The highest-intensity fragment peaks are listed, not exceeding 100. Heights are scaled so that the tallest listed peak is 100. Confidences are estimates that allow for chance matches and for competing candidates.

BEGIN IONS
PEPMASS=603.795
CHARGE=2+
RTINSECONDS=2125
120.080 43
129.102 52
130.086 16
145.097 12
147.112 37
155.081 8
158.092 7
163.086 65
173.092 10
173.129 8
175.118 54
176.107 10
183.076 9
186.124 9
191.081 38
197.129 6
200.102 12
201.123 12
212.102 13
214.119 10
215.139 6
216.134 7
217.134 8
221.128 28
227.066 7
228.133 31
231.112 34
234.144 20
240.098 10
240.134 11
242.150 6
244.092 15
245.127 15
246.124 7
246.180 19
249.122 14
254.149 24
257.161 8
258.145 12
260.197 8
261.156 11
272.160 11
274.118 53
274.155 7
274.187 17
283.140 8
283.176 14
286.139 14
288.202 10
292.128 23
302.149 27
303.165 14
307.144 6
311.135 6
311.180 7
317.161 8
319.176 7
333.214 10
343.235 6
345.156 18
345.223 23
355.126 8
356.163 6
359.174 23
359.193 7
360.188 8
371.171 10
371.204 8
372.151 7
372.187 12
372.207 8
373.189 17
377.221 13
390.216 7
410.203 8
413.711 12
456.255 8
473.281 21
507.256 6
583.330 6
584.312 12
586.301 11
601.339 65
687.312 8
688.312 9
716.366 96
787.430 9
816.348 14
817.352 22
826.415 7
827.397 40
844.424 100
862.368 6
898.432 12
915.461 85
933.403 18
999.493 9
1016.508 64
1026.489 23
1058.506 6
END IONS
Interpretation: (carb)-FTAQDQQAVR, 99%
Mods: carbamylation on the N-terminus
Formula: C50H79N17O18
Organism: Homo sapiens
Order not shown by the fragments: none
Matched peaks:
| m/z | ion |
|---|---|
| 175.12 | y1+ |
| 274.19 | y2+ |
| 345.22 | y3+ |
| 473.28 | y4+ |
| 601.34 | y5+ |
| 716.37 | y6+ |
| 844.42 | y7+ |
| 915.46 | y8+ |
| 1016.51 | y9+ |
| 191.08 | b1+ |
| 292.13 | b2+ |
| 862.37 | b7+ |
| 933.40 | b8+ |
| 158.09 | y1-NH3+ |
| 257.16 | y2-NH3+ |
| 456.26 | y4-NH3+ |
| 584.31 | y5-NH3+ |
| 826.42 | y7-H2O+ |
| 827.40 | y7-NH3+ |
| 413.71 | y7-H2O++ |
| 898.43 | y8-NH3+ |
| 274.12 | b2-H2O+ |
| 345.16 | b3-H2O+ |
| 163.09 | a1+ |
| 145.10 | internal-TA-CO |
| 155.08 | internal-TA-H2O |
| 173.09 | internal-TA |
| 200.10 | internal-AQ |
| 244.09 | internal-QD |
| 372.15 | internal-QDQ |
| 120.08 | immonium F |

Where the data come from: organism=Homo sapiens. Experimental condition: clinical group: histologically normal; time: adult; material: CD4+ T cells; extract: basic reversed-phase peptide fractionation; method: basic reversed-phase fractionation, LTQ Orbitrap Elite; fraction: 24. Digestion was done with trypsin. Fragmentation was carried out by HCD.